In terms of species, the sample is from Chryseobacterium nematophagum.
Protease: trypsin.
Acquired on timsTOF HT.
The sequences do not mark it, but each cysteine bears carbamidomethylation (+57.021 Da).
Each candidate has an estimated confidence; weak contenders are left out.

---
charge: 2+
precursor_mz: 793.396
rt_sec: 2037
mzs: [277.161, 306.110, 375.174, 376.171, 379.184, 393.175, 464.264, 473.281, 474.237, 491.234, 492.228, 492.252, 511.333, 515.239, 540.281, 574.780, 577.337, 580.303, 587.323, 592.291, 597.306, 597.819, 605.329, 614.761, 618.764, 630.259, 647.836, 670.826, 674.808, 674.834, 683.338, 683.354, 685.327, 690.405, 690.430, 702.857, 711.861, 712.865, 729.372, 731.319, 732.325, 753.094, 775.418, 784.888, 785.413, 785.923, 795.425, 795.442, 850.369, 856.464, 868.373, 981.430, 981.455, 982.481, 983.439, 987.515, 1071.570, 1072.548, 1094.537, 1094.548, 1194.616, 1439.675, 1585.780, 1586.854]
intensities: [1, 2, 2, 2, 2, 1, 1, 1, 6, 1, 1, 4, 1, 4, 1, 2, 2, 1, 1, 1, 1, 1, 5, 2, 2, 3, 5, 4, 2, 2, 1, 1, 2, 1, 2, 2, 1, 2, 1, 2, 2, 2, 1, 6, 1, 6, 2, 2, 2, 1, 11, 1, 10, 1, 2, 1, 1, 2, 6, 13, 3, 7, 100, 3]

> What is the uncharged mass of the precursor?
1584.777 Da, from (m/z − 1.00728) × 2.

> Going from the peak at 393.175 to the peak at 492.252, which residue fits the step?
The residue matching the gap of 99.077 is valine (V), residue mass 99.068.

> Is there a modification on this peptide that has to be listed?
No, nothing to report.

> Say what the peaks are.
393.175,b4
474.237,b5-H2O
491.234,y8²⁺
492.252,b5
515.239,y4
577.337,a6
587.323,b6-H2O
597.306,y10²⁺
605.329,b6
630.259,y5
647.836,y11²⁺
674.834,y12-NH3²⁺
683.354,y12²⁺
702.857,y13-H2O²⁺
711.861,y13²⁺
731.319,y6
784.888,precursor-NH3²⁺
850.369,y7-H2O
868.373,y7
981.455,y8
1094.537,y9
1439.675,b13
1585.780,precursor

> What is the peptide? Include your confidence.
YGATVILHTDHCAK
Confidence: almost certain

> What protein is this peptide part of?
Fructose-bisphosphate aldolase (D1632_02470, A0A3M7LDN2), residues 97 to 110; number of other genes with the same peptide: 1.